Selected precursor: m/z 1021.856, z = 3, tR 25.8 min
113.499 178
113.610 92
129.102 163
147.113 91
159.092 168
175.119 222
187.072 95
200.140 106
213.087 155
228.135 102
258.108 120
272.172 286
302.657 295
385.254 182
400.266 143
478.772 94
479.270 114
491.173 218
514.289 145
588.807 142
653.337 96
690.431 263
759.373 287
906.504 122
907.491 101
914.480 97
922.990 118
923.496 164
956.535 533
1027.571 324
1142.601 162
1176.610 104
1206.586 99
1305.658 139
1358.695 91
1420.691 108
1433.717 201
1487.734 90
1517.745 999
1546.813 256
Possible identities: {"EGAPTAVSHGLWLNIPDYDAPTQMVKPR": "good, 90%"}
PTMs: none | Theoretical neutral mass: 3062.5284 Da | Cleavages seen: 13 of 27 | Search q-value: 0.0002 | Observed mass: 3062.546 Da
Assigned peaks:
- 175.119: y1 +R
- 272.172: y2 +P
- 400.266: y3 +K
- 956.535: y8
- 478.772: y8(2+)
- 1027.571: y9 +A
- 514.289: y9(2+)
- 1142.601: y10 +D
- 1305.658: y11 +Y
- 653.337: y11(2+)
- 1420.691: y12 +D
- 1517.745: y13 +P
- 759.373: y13(2+)
- 187.072: b2 +EG
- 258.108: b3 +A
- 1206.586: b12
- 1433.717: b14 +LN
- 1546.813: b15 +I
- 200.140: int(LN-CO)
- 213.087: int(PD)
- 228.135: int(LN)
- 159.092: immonium W
- 479.270: y8(2+) 13C

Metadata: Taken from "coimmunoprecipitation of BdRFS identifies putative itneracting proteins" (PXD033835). Species sampled: Brachypodium distachyon. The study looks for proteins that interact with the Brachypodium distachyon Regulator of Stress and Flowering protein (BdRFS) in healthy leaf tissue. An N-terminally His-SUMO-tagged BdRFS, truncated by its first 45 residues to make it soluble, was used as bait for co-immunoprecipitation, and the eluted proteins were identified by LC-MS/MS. Co-IP eluates run briefly on 12.5% SDS-PAGE, excised as single band, reduced, alkylated, in-gel trypsin digested; nanoLC on C18 PepMap 25 cm, 30 min gradient; Q Exactive HF-X top-15 DDA with HCD. Sample conditions: material: leaf; health: healthy; extract: co-immunoprecipitation eluate, in-gel trypsin digest. Proteins were cut into peptides with trypsin. Fragmentation method: HCD.